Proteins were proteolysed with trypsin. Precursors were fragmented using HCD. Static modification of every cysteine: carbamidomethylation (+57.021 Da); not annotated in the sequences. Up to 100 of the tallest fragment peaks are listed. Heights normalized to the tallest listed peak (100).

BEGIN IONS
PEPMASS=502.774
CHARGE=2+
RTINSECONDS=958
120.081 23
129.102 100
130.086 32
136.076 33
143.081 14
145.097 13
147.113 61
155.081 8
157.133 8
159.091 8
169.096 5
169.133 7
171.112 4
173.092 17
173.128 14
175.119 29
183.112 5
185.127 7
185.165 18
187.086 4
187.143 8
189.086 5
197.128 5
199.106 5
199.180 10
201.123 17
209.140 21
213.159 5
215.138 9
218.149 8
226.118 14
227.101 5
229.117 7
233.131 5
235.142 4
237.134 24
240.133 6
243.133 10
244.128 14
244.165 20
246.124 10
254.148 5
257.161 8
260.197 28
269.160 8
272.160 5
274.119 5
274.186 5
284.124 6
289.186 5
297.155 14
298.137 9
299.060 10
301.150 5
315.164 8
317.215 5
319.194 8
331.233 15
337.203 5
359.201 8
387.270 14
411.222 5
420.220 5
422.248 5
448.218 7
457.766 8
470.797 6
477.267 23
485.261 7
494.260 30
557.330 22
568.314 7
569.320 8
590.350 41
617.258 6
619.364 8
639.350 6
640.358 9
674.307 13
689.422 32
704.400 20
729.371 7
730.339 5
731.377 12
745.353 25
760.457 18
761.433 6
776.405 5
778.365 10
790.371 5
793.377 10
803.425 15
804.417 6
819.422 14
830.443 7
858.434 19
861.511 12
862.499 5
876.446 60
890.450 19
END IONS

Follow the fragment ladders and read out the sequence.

Neutral mass 1003.533 Da (precursor m/z 502.774, 2+).

Reading from the C-terminal end, the y series starts at water plus a proton (19.018):
y1 147.113: +128.095 = K
y2 260.197: +113.084 = L/I
y3 331.233: +71.036 = A
y5 557.330: +226.097 = a gap, perhaps E + P
y6 704.400: +147.070 = F
y7 819.422: +115.022 = D
y8 876.446: +57.024 = G
MH+ - last y ion: 128.09 = K

b series, read from the N-terminus, beginning at a proton (1.007):
b? 301.150: +300.143 = a stretch that the mass alone does not identify
b? 448.218: +147.068 = F
b? 674.307: +226.089 = a gap, perhaps E + P
b? 745.353: +71.046 = A
b? 858.434: +113.081 = L/I
From the final b ion to the whole peptide (MH+ minus water): 128.10 = K

Putting the steps together: KGDF(226.089 Da)ALK. This is not a full sequence. L = Leu or Ile.

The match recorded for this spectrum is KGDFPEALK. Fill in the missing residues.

226.089 Da is PE, whose residues add up to 226.095.
Its calculated mass is 1003.534 Da, and the precursor gives 1003.533.

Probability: 0.99
Assignments: 120.081 = immonium F, 129.102 = y1-H2O, 130.086 = y1-NH3, 147.113 = y1, 169.096 = b2-NH3, 260.197 = y2, 284.124 = b3-NH3, 298.137 = internal PEA, 301.150 = b3, 331.233 = y3, 411.222 = internal PEAL, 448.218 = b4, 494.260 = precursor-NH3²⁺, 557.330 = y5, 674.307 = b6, 704.400 = y6, 745.353 = b7, 819.422 = y7, 830.443 = a8, 858.434 = b8, 876.446 = y8